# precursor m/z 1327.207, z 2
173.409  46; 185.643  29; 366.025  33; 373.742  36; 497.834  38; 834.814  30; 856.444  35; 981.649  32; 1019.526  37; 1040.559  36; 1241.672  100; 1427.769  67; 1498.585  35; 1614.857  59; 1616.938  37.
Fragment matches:
y11 1241.67
y13 +SV 1427.77
b8 856.44
b10 +LA 1040.56
Candidate: NVLLSEEALAWSVPNLDIQISDVK, probability 60%

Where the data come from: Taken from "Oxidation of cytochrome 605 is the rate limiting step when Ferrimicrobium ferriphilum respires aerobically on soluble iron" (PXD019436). The sample was taken from Ferrimicrobium acidiphilum DSM 19497. Experimental condition: strain: DSM 19497; material: cells. Cleaved with trypsin. Spectra were acquired by HCD fragmentation; the instrument was Orbitrap Fusion.